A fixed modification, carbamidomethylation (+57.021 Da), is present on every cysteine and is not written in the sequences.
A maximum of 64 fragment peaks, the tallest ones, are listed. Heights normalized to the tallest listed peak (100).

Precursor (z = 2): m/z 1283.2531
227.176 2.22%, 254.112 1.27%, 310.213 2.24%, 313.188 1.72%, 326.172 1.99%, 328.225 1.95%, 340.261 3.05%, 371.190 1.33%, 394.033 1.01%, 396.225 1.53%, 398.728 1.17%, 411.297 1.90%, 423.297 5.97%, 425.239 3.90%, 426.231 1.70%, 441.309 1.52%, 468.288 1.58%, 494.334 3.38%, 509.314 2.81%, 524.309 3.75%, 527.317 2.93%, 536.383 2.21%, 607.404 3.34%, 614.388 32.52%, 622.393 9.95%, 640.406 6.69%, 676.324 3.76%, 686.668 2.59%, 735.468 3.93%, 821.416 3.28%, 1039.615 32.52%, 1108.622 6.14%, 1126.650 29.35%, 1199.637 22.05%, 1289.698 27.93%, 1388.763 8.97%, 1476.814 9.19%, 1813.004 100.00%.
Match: LLLAQTLPVEVVYSPTNIPASVLK
How sure: probable, 90%
Formula: C120H201N27O34
Monoisotopic mass: 2564.4829 Da
Precursor error: +3.4 ppm
Matched intensity: 78%
Cleavages seen: 10 of 23
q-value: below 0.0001
Precursor neutral mass: 2564.492 Da
Residues the ladder does not order: Q5-T6, P8-V11, P15-I18, P19-K24
Ions assigned: 614.39 -> y6+; 1039.62 -> y10+; 1126.65 -> y11+; 1289.70 -> y12+; 1388.76 -> y13+; 1813.00 -> y17+; 227.18 -> b2+; 340.26 -> b3+; 411.30 -> b4+; 640.41 -> b6+; 622.39 -> b6-H2O+; 735.47 -> b7-H2O+; 310.21 -> LPV internal; 313.19 -> LAQ internal; 326.17 -> PVE internal; 396.23 -> NIPA internal; 425.24 -> PVEV internal; 524.31 -> PVEVV internal

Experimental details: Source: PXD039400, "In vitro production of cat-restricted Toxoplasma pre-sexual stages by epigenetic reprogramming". Organisms in this study: Homo sapiens and Toxoplasma gondii RH. Protease for the digest: trypsin. The instrument in this experiment was Q Exactive HF.